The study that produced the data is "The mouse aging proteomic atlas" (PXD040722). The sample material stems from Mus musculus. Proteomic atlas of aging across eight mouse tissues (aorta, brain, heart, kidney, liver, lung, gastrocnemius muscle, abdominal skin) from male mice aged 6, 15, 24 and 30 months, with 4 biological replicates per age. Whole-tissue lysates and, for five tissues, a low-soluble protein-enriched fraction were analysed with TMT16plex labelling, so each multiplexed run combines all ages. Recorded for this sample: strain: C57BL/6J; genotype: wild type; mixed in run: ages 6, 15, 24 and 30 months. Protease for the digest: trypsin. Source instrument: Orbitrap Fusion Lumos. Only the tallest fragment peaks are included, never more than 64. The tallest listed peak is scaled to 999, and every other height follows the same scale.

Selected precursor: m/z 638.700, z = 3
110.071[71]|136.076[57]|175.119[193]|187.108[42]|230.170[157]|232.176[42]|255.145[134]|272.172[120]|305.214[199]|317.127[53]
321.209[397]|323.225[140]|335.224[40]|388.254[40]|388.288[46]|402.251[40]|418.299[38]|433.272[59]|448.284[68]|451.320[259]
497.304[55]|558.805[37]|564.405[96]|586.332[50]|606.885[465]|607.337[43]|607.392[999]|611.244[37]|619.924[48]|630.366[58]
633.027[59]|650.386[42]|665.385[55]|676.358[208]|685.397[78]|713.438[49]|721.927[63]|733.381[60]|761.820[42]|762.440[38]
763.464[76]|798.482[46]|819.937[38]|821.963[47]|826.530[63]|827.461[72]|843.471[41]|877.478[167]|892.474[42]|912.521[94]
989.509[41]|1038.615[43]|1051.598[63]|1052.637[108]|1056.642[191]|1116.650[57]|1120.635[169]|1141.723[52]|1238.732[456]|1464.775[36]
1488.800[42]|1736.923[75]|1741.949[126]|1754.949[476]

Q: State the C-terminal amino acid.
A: Arginine, symbol R.

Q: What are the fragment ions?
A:
* 175.119 = y1
* 255.145 = y2-NH3
* 272.172 = y2
* 305.214 = cleaved tag
* 433.272 = b1
* 558.805 = b7++
* 586.332 = y5
* 633.027 = prec-NH3+++
* 676.358 = b3
* 685.397 = y6
* 733.381 = b4
* 798.482 = y7
* 821.963 = b12++
* 912.521 = y8
* 1051.598 = y9-NH3
* 1238.732 = y11

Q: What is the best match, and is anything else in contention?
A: [TMTpro]-QQDGIRNIVLSNPR
Conf.: very strong
Alternative assignments: nothing close

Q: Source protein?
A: Enoyl-CoA hydratase domain-containing protein 3, mitochondrial (Echdc3, Q9D7J9), residues 52 to 65.

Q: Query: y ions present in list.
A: y1, y2, y5, y6, y7, y8 and y11.

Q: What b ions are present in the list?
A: b1, b3, b4, b7 and b12.

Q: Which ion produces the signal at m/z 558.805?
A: The identity of the m/z 558.805 peak is b7++: the first 7 residues (QQDGIRN), charge 2+.